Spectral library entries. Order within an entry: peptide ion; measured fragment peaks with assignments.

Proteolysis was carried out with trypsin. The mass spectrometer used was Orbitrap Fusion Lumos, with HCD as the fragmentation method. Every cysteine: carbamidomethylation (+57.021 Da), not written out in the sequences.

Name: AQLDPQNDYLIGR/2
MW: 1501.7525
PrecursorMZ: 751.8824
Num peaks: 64
101.071 8 immonium Q
110.072 10
120.081 41
129.103 33
130.087 10
136.076 52 immonium Y
147.113 17
157.134 11
166.050 8
175.120 28 y1
183.077 41 b2-NH3
185.056 8
185.165 41
186.124 13
191.119 9
193.098 11
197.129 9
199.181 17
200.104 88 b2
201.124 15
202.083 35
213.160 27
215.140 13
216.099 10
226.120 11 int PQ
228.135 10
232.141 27 y2
242.151 8 int QL
250.120 12
262.152 16
292.130 16
313.188 13 b3
316.127 13
334.141 12
342.185 8
345.226 11 y3
357.178 9 int QLD
360.230 8
391.200 12
411.248 14
417.142 8
428.216 11 b4
451.195 8
479.190 11
538.282 38 y9²⁺
621.374 16 y5
716.334 10
741.366 25
771.402 49
832.418 70
840.435 10
850.441 17 y7
927.491 27
954.478 17
961.464 20
978.504 8 y8
1055.525 22
1075.555 100 y9
1147.526 17
1161.524 10
1190.582 19 y10
1270.613 16
1294.592 21
1303.664 13 y11
Confidence: 0.99

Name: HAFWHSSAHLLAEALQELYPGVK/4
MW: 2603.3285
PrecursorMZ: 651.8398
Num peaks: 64
110.072 14 immonium H
112.051 15
116.071 21
120.081 66 immonium F
129.103 41 y1-H2O
133.086 28
136.076 48 immonium Y
143.118 16
147.113 15 y1
152.057 20
173.129 14
173.454 49
182.081 13
183.150 25
209.104 14 b2
211.145 34
226.119 16
227.176 15 int LL
242.151 18 int LQ
245.187 32
355.071 41
370.182 17
392.219 22
400.257 71 y4
402.244 15
406.145 42
415.039 14
429.090 14
458.251 15 y8-H2O²⁺
460.950 13
496.580 14 b13³⁺
496.914 23 b13³⁺ M+1
511.736 22
520.259 28 b14³⁺
520.593 30 b14³⁺ M+1
531.242 20 b9²⁺
563.321 36 y5
568.282 13
584.769 41
587.781 30 b10²⁺
588.283 32 b10²⁺ M+1
593.344 14
644.324 30 b11²⁺
649.872 14
661.360 16
676.404 38 y6
679.841 22 b12²⁺
723.385 13
744.364 41 b13²⁺
756.405 24
779.882 100 b14²⁺
789.087 13
789.428 21
803.479 48
805.449 53 y7
836.927 14
870.942 14
899.457 17
910.463 22
916.480 24 y8-NH3
933.505 36 y8
935.502 14
1121.607 13
1143.614 14
Confidence: 0.99